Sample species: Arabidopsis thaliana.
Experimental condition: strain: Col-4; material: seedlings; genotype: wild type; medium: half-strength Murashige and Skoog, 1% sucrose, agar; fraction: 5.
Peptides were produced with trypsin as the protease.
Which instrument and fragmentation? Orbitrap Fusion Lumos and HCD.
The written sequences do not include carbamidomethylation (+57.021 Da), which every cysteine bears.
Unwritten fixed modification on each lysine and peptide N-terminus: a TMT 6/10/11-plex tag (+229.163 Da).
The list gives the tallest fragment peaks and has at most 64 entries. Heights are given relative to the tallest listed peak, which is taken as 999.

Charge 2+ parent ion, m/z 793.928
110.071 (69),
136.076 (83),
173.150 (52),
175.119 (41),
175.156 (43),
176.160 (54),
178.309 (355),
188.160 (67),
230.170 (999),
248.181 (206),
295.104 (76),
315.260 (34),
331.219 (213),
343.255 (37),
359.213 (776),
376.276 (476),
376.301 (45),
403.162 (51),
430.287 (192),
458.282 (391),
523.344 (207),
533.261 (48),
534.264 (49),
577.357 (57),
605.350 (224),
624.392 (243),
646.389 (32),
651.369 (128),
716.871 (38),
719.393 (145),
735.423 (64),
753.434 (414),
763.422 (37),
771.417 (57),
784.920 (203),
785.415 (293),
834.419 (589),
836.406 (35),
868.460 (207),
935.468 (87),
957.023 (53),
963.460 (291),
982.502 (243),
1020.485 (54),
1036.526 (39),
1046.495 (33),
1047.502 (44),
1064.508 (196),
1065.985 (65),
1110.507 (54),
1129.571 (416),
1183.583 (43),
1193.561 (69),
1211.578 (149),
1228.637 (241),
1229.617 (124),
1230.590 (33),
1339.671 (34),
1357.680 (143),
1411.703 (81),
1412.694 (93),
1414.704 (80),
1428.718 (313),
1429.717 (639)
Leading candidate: EVFNDETFK (prob. 99%)
Modified residues: only the fixed ones | Theoretical neutral mass: 1585.8394 Da | Intensity explained: 68% | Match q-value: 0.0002 | Residues whose order the peaks leave open: none
Identified fragments:
376.276	y(1)+
523.344	y(2)+
624.392	y(3)+
753.434	y(4)+
868.460	y(5)+
982.502	y(6)+
1129.571	y(7)+
1228.637	y(8)+
359.213	b(1)+
458.282	b(2)+
605.350	b(3)+
719.393	b(4)+
834.419	b(5)+
963.460	b(6)+
1064.508	b(7)+
1211.578	b(8)+
735.423	y(4)-H2O+
1046.495	b(7)-H2O+
1193.561	b(8)-H2O+
331.219	a(1)+
430.287	a(2)+
577.357	a(3)+
935.468	a(6)+
1183.583	a(8)+
784.920	prec-H2O++
785.415	prec-NH3++
230.170	whole tag